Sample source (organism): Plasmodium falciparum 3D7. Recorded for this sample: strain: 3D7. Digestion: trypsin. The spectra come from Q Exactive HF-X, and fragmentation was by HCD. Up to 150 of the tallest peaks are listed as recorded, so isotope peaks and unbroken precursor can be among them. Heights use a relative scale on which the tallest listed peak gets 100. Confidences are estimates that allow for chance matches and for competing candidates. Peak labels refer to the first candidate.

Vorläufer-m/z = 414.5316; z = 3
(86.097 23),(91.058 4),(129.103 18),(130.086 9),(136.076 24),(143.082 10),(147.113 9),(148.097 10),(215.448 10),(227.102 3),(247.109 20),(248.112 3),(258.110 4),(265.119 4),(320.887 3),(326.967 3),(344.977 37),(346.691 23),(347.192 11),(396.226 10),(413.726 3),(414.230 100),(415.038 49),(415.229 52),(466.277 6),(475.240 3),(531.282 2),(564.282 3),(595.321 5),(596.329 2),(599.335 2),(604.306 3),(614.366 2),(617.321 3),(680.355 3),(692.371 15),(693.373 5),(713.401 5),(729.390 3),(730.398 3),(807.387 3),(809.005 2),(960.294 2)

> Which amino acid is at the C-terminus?
Lysine (K)

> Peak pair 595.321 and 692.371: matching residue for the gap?
Gap of 97.050 observed, consistent with residue mass 97.053 for proline (P).

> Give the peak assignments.
147.113 [y1+]; 466.277 [y3+]; 595.321 [y4+]; 692.371 [y5+]; 346.691 [y5++]; 807.387 [y6+]; 475.240 [y8++]; 129.103 [y1-H2O+]; 130.086 [y1-NH3+]; 265.119 [a2+]; 258.110 [int AAD]; 136.076 [immonium Y]; 347.192 [y5++ 13C]; 596.329 [y4+ 13C]; 693.373 [y5+ 13C]

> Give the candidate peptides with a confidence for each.
EYAADPEYRK
Confidence: 99%